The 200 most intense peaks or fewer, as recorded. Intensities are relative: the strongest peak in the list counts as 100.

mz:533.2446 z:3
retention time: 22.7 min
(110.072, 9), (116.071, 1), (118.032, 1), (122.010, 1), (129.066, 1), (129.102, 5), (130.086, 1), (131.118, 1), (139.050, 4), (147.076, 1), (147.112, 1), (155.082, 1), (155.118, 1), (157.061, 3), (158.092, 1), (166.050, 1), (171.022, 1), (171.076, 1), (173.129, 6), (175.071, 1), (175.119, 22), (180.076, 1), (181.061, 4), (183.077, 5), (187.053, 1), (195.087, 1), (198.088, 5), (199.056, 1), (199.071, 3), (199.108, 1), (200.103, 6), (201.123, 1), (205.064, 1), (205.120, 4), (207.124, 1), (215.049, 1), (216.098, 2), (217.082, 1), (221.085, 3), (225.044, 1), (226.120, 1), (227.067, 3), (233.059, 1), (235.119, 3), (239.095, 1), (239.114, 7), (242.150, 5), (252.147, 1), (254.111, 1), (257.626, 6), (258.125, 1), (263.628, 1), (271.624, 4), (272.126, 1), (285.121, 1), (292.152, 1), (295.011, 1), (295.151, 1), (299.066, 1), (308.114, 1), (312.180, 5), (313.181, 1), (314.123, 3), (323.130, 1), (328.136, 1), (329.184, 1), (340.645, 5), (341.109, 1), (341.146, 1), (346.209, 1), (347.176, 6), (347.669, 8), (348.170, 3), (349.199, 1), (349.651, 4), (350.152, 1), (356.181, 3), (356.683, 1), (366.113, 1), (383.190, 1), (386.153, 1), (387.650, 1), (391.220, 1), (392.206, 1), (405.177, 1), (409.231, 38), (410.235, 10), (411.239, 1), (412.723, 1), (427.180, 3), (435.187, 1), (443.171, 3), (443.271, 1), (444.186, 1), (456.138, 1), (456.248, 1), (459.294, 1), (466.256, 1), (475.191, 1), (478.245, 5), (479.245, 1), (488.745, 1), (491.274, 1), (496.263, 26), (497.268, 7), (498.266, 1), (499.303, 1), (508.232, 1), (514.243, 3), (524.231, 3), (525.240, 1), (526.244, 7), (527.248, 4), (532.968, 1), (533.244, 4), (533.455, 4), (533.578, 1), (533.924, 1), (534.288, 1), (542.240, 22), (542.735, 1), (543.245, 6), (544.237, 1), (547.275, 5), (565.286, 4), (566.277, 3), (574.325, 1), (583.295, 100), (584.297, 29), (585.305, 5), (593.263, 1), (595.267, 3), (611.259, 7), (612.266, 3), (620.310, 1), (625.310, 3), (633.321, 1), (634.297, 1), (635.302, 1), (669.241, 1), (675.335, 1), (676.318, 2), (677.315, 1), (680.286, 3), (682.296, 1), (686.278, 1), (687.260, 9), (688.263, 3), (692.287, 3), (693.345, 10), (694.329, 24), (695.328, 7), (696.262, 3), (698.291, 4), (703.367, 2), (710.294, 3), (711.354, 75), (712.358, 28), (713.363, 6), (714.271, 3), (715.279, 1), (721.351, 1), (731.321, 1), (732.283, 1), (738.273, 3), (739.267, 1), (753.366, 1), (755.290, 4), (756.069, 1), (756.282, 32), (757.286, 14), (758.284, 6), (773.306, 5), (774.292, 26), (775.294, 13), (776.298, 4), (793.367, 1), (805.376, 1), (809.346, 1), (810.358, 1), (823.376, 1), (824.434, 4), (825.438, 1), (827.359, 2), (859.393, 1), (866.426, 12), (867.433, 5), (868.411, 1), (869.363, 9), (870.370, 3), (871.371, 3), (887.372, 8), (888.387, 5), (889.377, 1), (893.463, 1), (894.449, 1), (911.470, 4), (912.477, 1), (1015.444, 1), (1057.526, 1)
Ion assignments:
175.119 y1 +R
312.180 y2 +H
409.231 y3 +P
205.120 y3^2
496.263 y4 +S
583.295 y5 +S
292.152 y5^2
711.354 y6 +Q
356.181 y6^2
824.434 y7 +I
412.723 y7^2
911.470 y8 +S
239.114 b2 +HT
427.180 b4 +MG
526.244 b5 +V
263.628 b5^2
686.278 b6 +C[Carbamidomethyl]
773.306 b7 +S
158.092 y1-NH3
295.151 y2-NH3
391.220 y3-H2O
392.206 y3-NH3
565.286 y5-H2O
693.345 y6-H2O
694.329 y6-NH3
347.176 y6-H2O^2
347.669 y6-NH3^2
893.463 y8-H2O
894.449 y8-NH3
508.232 b5-H2O
755.290 b7-H2O
542.240 b10-H2O^2
147.076 int SS-CO
157.061 int SS-H2O
173.129 int SI-CO
175.071 int SS
198.088 int QS-H2O
201.123 int SI
207.124 int PH-CO
216.098 int QS
235.119 int PH
242.150 int IQ
272.126 int SSP
329.184 int SIQ
110.072 imm. H
313.181 y2 iso1
348.170 y6-NH3^2 iso1
356.683 y6^2 iso1
410.235 y3 iso1
411.239 y3 iso2
497.268 y4 iso1
527.248 b5 iso1
584.297 y5 iso1
585.305 y5 iso2
695.328 y6-NH3 iso1
712.358 y6 iso1
713.363 y6 iso2
825.438 y7 iso1
912.477 y8 iso1
Best candidate: HTMGVC[Carbamidomethyl]SIQSSPHR with an M+1 precursor
Chance of being right: 0.90
Calculated mass: 1595.7297 Da; Intensity explained: 59%; Protein match: Diphthine methyltransferase (DPH7, Q9BTV6); Protein positions: 238-251; Protein's organism: Homo sapiens; Measured neutral mass: 1596.712 Da (M+1 peak)

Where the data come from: Sample organism: Homo sapiens. The proteins had been digested by trypsin. MS2 fragmentation method: HCD.